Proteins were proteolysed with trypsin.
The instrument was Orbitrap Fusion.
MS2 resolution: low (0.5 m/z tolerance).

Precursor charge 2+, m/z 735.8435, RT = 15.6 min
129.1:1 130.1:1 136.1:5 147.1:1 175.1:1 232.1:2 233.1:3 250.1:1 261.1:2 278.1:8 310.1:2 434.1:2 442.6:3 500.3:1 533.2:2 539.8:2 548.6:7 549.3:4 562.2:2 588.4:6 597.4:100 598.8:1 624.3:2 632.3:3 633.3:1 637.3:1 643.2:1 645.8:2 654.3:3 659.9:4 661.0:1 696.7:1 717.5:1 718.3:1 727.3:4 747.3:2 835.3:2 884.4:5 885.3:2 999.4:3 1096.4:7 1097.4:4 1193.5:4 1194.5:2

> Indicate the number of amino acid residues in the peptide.
A total of 13 residues.

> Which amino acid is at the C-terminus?
R (arginine).

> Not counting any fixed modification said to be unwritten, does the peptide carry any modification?
None.

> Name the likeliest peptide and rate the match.
YNPPDHDVVAMGR [high]

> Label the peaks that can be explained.
278.1: b2
434.1: y4
442.6: y8++
533.2: y5
539.8: y10-H2O++
548.6: y10++
588.4: y11-H2O++
597.4: y11++
632.3: y6
633.3: y6 iso1
654.3: y12++
747.3: y7
884.4: y8
885.3: y8 iso1
999.4: y9
1096.4: y10
1097.4: y10 iso1
1193.5: y11
1194.5: y11 iso1

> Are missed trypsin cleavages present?
There are none.

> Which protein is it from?
Homeotic protein female sterile (fs(1)h, P13709, Drosophila melanogaster), residues 559 to 571.

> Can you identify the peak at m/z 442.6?
Ion: y8++. m/z: 442.6. Corresponds to the last 8 residues (HDVVAMGR), charge 2+.